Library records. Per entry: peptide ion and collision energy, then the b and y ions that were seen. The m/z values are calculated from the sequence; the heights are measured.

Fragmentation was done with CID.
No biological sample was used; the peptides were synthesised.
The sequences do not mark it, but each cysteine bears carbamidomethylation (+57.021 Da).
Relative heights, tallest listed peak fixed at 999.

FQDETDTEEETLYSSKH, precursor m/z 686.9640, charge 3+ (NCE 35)
276.134	532	b(2)
284.172	9	y(2)
311.153	7	y(5)²⁺
367.695	12	y(6)²⁺
371.204	38	y(3)
391.161	123	b(3)
418.219	26	y(7)²⁺
458.236	121	y(4)
482.740	22	y(8)²⁺
520.204	90	b(4)
547.262	50	y(9)²⁺
611.783	41	y(10)²⁺
621.251	279	b(5)
621.299	279	y(5)
662.307	118	y(11)²⁺
719.820	211	y(12)²⁺
734.383	70	y(6)
736.278	45	b(6)
770.344	938	y(13)²⁺
834.865	999	y(14)²⁺
835.431	999	y(7)
837.326	81	b(7)
952.408	43	b(16)²⁺
956.408	219	y(16)²⁺
964.473	55	y(8)
966.369	32	b(8)
1093.516	44	y(9)
1095.411	19	b(9)
1222.559	21	y(10)
1224.454	15	b(10)
1323.606	22	y(11)
1325.502	17	b(11)
1438.586	20	b(12)
1438.633	20	y(12)
1539.681	3	y(13)
1601.649	6	b(13)
1688.681	1	b(14)
1775.713	3	b(15)

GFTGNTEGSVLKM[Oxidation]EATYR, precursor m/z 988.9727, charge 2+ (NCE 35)
306.145	35	b(3)
338.182	93	y(2)
363.166	13	b(4)
439.230	293	y(3)
477.209	34	b(5)
510.267	510	y(4)
578.257	46	b(6)
596.304	13	b(12)²⁺
607.316	18	y(10)²⁺
635.827	52	y(11)²⁺
639.310	385	y(5)
700.348	77	y(12)²⁺
707.299	102	b(7)
750.872	76	y(13)²⁺
764.321	71	b(8)
786.345	706	y(6)
820.385	51	b(16)²⁺
836.404	345	y(15)²⁺
851.353	250	b(9)
886.928	453	y(16)²⁺
901.917	22	b(17)²⁺
914.440	999	y(7)
950.421	290	b(10)
960.462	212	y(17)²⁺
1027.524	719	y(8)
1063.505	234	b(11)
1126.593	235	y(9)
1191.600	102	b(12)
1213.625	206	y(10)
1270.646	743	y(11)
1338.636	70	b(13)
1399.689	313	y(12)
1467.678	162	b(14)
1500.736	156	y(13)
1538.716	73	b(15)
1614.779	18	y(14)
1639.763	49	b(16)
1671.801	54	y(15)
1772.848	18	y(16)
1802.827	22	b(17)

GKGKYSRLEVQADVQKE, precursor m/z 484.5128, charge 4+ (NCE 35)
148.060	23	y(1)
186.124	31	b(2)
202.611	8	y(3)²⁺
207.783	1	b(6)³⁺
243.145	17	b(3)
252.145	52	y(4)²⁺
276.155	57	y(2)
297.512	6	b(8)³⁺
309.658	58	y(5)²⁺
311.171	10	b(6)²⁺
340.526	16	b(9)³⁺
345.177	66	y(6)²⁺
371.240	14	b(4)
373.549	54	b(10)³⁺
389.222	10	b(7)²⁺
404.214	291	y(3)
409.206	18	y(7)²⁺
416.235	999	b(11)³⁺
438.905	17	y(11)³⁺
439.914	471	b(12)³⁺
445.764	11	b(8)²⁺
458.740	21	y(8)²⁺
467.916	30	y(12)³⁺
478.256	39	b(13)³⁺
503.282	268	y(4)
510.285	34	b(9)²⁺
511.279	169	b(14)³⁺
534.303	6	b(5)
553.965	69	b(15)³⁺
559.819	282	b(10)²⁺
579.804	42	y(10)²⁺
583.976	47	y(15)³⁺
596.664	68	b(16)³⁺
618.309	324	y(5)
621.336	8	b(6)
623.849	319	b(11)²⁺
657.854	4	y(11)²⁺
659.367	302	b(12)²⁺
689.346	315	y(6)
701.370	3	y(12)²⁺
716.881	506	b(13)²⁺
766.415	65	b(14)²⁺
777.437	2	b(7)
817.405	3	y(7)
830.444	87	b(15)²⁺
894.492	1	b(16)²⁺
916.473	1	y(8)
1019.563	1	b(9)
1118.632	1	b(10)
1246.690	1	b(11)

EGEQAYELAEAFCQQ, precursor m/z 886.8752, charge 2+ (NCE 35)
275.135	43	y(2)
316.114	13	b(3)
435.166	509	y(3)
444.173	21	b(4)
515.210	67	b(5)
582.234	502	y(4)
653.271	692	y(5)
678.273	260	b(6)
782.314	901	y(6)
807.316	344	b(7)
853.351	648	y(7)
920.400	488	b(8)
966.435	396	y(8)
991.437	838	b(9)
1095.478	397	y(9)
1120.479	963	b(10)
1191.516	680	b(11)
1258.541	130	y(10)
1329.578	67	y(11)
1338.585	999	b(12)
1457.637	29	y(12)
1498.615	122	b(13)
1626.674	102	b(14)

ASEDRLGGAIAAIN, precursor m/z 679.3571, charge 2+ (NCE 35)
246.145	18	y(2)
288.119	2	b(3)
317.182	23	y(3)
365.180	1	b(7)²⁺
388.219	45	y(4)
393.691	1	b(8)²⁺
403.146	7	b(4)
429.209	2	b(9)²⁺
478.288	6	y(10)²⁺
485.751	22	b(10)²⁺
501.303	24	y(5)
521.270	181	b(11)²⁺
535.801	1	y(11)²⁺
556.788	987	b(12)²⁺
559.247	39	b(5)
572.340	8	y(6)
613.330	999	b(13)²⁺
629.362	10	y(7)
643.839	5	y(13)²⁺
672.331	14	b(6)
686.383	6	y(8)
729.353	42	b(7)
786.374	24	b(8)
799.467	10	y(9)
857.411	98	b(9)
955.568	7	y(10)
970.495	346	b(10)
1041.532	190	b(11)
1070.595	7	y(11)
1112.569	282	b(12)
1199.638	1	y(12)
1225.654	6	b(13)

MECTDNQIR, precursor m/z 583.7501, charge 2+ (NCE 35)
175.119	60	y(1)
261.090	239	b(2)
288.203	144	y(2)
323.169	1	y(5)²⁺
373.693	19	y(6)²⁺
416.262	88	y(3)
421.121	224	b(3)
453.709	739	y(7)²⁺
518.230	196	y(8)²⁺
522.169	60	b(4)
530.305	326	y(4)
637.196	152	b(5)
645.331	257	y(5)
746.379	471	y(6)
751.239	41	b(6)
879.297	52	b(7)
906.410	999	y(7)
992.381	121	b(8)
1035.452	89	y(8)